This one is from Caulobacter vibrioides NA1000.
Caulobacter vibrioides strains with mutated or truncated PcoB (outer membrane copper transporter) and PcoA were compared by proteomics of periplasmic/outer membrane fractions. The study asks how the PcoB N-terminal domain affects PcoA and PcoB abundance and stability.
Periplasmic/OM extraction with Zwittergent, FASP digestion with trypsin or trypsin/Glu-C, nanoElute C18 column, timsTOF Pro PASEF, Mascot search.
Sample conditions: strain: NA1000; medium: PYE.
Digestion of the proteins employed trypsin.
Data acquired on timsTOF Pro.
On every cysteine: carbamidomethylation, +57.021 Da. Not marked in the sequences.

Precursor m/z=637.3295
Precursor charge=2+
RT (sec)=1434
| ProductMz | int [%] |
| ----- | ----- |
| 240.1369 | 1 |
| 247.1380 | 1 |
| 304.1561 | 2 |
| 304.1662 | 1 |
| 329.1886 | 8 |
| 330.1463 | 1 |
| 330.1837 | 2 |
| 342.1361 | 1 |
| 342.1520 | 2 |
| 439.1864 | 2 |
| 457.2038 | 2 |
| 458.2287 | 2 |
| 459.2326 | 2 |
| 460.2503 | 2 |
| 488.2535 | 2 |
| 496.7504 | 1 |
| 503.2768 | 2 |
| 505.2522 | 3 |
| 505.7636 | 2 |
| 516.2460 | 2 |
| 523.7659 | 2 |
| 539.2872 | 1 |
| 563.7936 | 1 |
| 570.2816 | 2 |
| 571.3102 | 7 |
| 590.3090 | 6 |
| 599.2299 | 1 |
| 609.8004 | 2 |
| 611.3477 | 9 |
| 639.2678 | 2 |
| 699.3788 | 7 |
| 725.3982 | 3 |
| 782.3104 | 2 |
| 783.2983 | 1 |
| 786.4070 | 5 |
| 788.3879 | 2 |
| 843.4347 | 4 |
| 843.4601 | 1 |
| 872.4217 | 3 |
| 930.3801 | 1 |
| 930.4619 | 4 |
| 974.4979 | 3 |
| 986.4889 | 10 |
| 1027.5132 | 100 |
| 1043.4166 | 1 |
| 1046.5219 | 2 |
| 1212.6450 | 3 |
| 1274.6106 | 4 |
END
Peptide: FVPSGSGAIEPGR
Match probability: 99%
Monoisotopic mass: 1272.6463 Da
Mass error: -1.4 ppm
Explained intensity: 63%
Protein match: TonB-dependent receptor (CCNA_02910, A0A0H3CBS1)
Position in protein: 243-255
Protein's organism: Caulobacter vibrioides
Neutral mass: 1272.644 Da
Specificity: one end was not made by the enzyme
Stretches of unproven order: G7-A8, P11-R13
Assignments: 329.19 (y3), 458.23 (y4), 571.31 (y5), 699.38 (y7), 786.41 (y8), 843.43 (y9), 930.46 (y10), 1027.51 (y11), 563.79 (y12²⁺), 488.25 (b5), 505.25 (y11-H2O²⁺), 460.25 (a5), 457.20 (int PSGSGA)